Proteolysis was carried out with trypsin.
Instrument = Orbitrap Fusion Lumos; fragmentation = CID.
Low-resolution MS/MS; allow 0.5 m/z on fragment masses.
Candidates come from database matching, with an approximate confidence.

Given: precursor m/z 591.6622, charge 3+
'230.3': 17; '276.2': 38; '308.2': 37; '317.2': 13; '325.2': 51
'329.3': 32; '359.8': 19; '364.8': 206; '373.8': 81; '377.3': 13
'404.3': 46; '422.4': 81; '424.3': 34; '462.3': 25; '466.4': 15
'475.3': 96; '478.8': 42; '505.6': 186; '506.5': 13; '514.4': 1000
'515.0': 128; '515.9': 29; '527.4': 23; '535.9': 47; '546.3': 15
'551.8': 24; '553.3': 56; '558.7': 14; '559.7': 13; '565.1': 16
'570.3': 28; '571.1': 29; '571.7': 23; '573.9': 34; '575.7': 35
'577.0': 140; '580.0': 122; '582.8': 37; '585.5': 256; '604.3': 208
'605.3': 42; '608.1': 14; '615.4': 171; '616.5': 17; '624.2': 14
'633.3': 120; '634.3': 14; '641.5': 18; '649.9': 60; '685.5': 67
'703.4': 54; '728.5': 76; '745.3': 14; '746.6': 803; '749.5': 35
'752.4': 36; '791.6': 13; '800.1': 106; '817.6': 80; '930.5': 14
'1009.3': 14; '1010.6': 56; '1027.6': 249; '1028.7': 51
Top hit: [TMT6plex]-SSAASIPLNVEAQTR
Match confidence: 0.99
Other candidates: none close
Monoisotopic mass: 1771.9631 Da
Bonds covered: 8 of 14
Fragment annotation:
| m/z | ion |
|---|---|
| 276.2 | y2 |
| 373.8 | b6²⁺ |
| 422.4 | b7²⁺ |
| 475.3 | y4 or b3 |
| 478.8 | b8²⁺ |
| 514.4 | y9²⁺ |
| 535.9 | b9²⁺ |
| 571.1 | y10²⁺ |
| 585.5 | b10²⁺ |
| 604.3 | y5 |
| 605.3 | y5 M+1 |
| 615.4 | b5-H2O |
| 616.5 | b5-H2O M+1 |
| 633.3 | b5 |
| 634.3 | b5 M+1 |
| 703.4 | y6 |
| 728.5 | b6-H2O |
| 746.6 | b6 |
| 749.5 | b13²⁺ |
| 800.1 | b14²⁺ |
| 1010.6 | y9-NH3 |
| 1027.6 | y9 |
| 1028.7 | y9 M+1 |